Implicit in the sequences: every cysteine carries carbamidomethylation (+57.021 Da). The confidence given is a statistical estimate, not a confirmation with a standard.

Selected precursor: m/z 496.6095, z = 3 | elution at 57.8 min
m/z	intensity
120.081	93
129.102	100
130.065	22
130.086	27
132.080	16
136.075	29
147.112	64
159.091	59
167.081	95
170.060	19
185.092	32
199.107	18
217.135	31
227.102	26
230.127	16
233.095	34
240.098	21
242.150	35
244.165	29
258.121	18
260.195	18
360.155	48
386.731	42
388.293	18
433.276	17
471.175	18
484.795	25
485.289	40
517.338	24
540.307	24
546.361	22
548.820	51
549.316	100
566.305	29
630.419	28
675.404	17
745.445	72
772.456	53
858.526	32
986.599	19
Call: EMIQQIDLEKLK (99%)
Mods: none; Formula: C65H114N16O21S; Error: +0.1 ppm; Explained intensity: 44%; Bond coverage: 8 of 11; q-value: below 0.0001; Source protein: Vitellogenin domain-containing protein (apobb.1, A0A8C4GX89); Protein's organism: Dicentrarchus labrax; Measured neutral mass: 1486.807 Da
Assignments:
y1-H2O 129.102
y1-NH3 130.086
y1 147.112
a2 233.095
y2 260.195
y3 388.293
y8-H2O^2 484.795
y8-NH3^2 485.289
y4 517.338
y9-H2O^2 548.820
y9-NH3^2 549.316
y5 630.419
y6 745.445
y7 858.526
y8 986.599

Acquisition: The biological source of the sample is Dicentrarchus labrax. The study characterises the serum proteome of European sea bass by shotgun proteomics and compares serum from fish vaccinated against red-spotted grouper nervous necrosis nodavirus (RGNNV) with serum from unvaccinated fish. The sample: material: blood serum. enzyme=trypsin. These spectra were measured on Orbitrap Exploris 480.